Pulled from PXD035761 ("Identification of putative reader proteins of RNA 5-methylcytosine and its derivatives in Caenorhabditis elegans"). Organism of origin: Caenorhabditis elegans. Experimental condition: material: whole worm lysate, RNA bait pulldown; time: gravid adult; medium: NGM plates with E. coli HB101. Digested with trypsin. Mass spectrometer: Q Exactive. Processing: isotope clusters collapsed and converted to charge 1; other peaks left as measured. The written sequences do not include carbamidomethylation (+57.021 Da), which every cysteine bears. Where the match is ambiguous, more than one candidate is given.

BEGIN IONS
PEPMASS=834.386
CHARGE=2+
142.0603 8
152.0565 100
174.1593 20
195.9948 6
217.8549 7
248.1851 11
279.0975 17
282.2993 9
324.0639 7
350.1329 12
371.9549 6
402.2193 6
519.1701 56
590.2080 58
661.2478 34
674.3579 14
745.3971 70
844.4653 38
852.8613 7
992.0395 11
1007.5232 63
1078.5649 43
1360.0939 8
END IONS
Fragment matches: 674.3579: y6 | 745.3971: y7 +A | 844.4653: y8 +V | 1007.5232: y9 +Y | 1078.5649: y10 +A | 519.1701: b4 | 590.2080: b5 +A | 661.2478: b6 +A | 279.0975: int(YD) | 350.1329: int(YDA)
Top candidate: (pyro)-QEYDAAYVAQQTAAR, strong, 90%
Elemental formula: C72H106N20O26
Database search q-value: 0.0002
Precursor neutral mass: 1666.757 Da
Order taken from the database: Q1-D4, Q10-R15